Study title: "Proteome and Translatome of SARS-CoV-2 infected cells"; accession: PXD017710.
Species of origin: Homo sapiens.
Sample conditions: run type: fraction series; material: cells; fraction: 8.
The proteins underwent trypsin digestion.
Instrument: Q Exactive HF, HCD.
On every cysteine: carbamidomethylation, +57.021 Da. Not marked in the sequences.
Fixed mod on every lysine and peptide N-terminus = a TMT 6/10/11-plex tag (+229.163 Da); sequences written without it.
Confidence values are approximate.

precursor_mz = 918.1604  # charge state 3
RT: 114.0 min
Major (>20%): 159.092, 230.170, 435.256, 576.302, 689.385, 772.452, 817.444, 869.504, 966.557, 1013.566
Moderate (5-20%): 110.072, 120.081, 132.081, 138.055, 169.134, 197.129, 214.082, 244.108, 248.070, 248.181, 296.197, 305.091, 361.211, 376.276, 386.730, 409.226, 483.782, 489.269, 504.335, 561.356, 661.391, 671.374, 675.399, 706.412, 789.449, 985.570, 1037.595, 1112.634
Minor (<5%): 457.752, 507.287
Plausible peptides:
1) MQSLQPVVSCGWLAPPPNGQK | 0.99
Molecular formula: C117[13C]8H200N30[15N]2O33S2 | Precursor error: -0.4 ppm | Explained intensity: 90% | Backbone bonds with an ion: 15 of 20 | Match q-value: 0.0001 | Residues whose order the peaks leave open: P6-V7, S9-L13
Fragment assignments: 159.092 -> imm(W), 169.134 -> PV-28 internal, 197.129 -> PV internal, 230.170 -> intact tag, 244.108 -> GW internal, 248.070 -> SC internal, 296.197 -> PVV internal, 305.091 -> SCG internal, 361.211 -> b1, 376.276 -> y1, 386.730 -> y5^2, 435.256 -> y6^2, 483.782 -> y7^2, 489.269 -> b2, 504.335 -> y2, 561.356 -> y3, 576.302 -> b3, 661.391 -> a4, 671.374 -> b4-18, 675.399 -> y4, 689.385 -> b4, 772.452 -> y5, 789.449 -> a5, 817.444 -> b5, 869.504 -> y6, 966.557 -> y7, 985.570 -> a7, 1013.566 -> b7, 1037.595 -> y8, 1112.634 -> b8